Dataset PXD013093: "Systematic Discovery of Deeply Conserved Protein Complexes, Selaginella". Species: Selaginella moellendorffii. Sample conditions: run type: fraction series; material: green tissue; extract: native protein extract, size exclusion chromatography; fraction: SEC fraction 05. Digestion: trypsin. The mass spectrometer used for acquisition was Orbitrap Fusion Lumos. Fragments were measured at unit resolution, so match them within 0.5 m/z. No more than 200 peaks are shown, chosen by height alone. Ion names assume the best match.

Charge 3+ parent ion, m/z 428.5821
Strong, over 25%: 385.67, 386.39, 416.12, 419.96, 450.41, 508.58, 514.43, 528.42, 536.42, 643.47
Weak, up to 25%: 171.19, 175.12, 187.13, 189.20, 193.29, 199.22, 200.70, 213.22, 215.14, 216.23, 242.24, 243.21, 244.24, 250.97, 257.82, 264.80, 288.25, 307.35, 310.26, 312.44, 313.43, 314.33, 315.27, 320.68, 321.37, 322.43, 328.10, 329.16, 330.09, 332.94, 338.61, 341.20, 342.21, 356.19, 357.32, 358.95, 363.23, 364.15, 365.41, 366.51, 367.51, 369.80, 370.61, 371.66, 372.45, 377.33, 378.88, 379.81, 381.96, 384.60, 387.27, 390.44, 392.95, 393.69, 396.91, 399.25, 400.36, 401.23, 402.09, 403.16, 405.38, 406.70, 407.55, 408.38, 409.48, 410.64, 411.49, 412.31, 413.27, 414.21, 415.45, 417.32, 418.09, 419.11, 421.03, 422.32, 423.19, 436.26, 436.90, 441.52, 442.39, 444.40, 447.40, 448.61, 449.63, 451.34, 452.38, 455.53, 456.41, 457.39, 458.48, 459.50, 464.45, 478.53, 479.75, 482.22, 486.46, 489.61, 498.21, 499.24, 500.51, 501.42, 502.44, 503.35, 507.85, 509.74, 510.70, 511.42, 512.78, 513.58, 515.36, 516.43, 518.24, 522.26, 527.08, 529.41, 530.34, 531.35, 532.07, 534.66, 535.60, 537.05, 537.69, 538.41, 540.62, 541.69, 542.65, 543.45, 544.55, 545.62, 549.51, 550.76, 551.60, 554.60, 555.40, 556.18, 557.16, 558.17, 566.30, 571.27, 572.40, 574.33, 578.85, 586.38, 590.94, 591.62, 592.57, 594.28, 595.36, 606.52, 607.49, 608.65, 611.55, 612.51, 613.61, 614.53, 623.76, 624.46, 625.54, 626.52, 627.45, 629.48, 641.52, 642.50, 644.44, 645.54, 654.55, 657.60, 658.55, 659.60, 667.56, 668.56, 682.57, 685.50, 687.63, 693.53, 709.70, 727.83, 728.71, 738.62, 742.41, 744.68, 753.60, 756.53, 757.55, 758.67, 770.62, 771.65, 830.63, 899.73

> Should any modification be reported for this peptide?
No, none to report.

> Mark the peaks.
514.43 y4
643.47 y5
756.53 y6
378.88 y6^2+
242.24 b2
400.36 b4
528.42 b5
641.52 b6
321.37 b6^2+
770.62 b7
385.67 b7^2+
450.41 b8^2+
401.23 b4 M+1
515.36 y4 M+1
529.41 b5 M+1
644.44 y5 M+1
757.55 y6 M+1
771.65 b7 M+1

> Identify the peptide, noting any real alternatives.
KISAQLEEPIR (0.99)